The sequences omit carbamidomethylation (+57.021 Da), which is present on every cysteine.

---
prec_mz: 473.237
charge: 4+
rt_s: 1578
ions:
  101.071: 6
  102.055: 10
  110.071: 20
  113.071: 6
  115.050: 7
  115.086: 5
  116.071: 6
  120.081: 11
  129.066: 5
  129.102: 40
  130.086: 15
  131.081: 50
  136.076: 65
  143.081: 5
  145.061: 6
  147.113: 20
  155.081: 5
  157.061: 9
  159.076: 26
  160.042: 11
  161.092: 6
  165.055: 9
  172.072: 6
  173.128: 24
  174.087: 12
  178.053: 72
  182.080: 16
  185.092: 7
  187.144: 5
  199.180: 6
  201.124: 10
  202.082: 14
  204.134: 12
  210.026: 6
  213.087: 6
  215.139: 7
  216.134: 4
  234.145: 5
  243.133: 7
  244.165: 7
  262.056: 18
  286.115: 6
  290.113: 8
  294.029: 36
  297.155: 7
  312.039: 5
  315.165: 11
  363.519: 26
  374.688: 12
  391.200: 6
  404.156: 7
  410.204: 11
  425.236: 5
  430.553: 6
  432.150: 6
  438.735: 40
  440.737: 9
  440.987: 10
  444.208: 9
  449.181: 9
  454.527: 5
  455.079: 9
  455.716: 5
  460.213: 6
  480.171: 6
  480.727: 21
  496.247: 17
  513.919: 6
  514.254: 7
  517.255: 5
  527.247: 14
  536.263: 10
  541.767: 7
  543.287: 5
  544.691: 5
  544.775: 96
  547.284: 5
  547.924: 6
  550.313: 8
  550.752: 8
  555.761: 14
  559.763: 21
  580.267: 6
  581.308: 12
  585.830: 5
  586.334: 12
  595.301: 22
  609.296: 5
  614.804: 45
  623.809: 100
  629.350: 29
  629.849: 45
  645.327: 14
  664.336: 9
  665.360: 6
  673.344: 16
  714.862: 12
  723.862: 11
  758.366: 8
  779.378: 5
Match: NSLETVGTPDSGRGRSEK
Reliability: very strong, 99%
Other contenders: -
Mods: none | Theoretical neutral mass: 1888.9239 Da | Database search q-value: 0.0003 | From protein: Synaptotagmin-7 (SYT7, O43581) | Protein's organism: Homo sapiens | Stretches of unproven order: N1-S2, S11-E17
Peak annotations:
m/z 102.055: imm(E)
m/z 129.102: y1-H2O
m/z 130.086: y1-NH3
m/z 147.113: y1
m/z 174.087: a2
m/z 202.082: b2
m/z 297.155: b3-H2O
m/z 315.165: b3
m/z 363.519: y10^3
m/z 438.735: y8^2
m/z 444.208: b4
m/z 496.247: y9^2
m/z 527.247: b5-H2O
m/z 536.263: y10-NH3^2
m/z 544.775: y10^2
m/z 595.301: y11^2
m/z 614.804: y12-H2O^2
m/z 623.809: y12^2
m/z 664.336: y13-H2O^2
m/z 673.344: y13^2
m/z 714.862: y14-H2O^2
m/z 723.862: y14^2
m/z 779.378: y15-H2O^2

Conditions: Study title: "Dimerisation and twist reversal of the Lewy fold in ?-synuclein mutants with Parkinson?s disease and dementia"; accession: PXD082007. Biological source: Homo sapiens. Experimental condition: material: brain; extract: sarkosyl-insoluble fraction; method: label-free LC-MS/MS, Q Exactive Plus. Peptides were generated by digestion with trypsin. These are HCD spectra.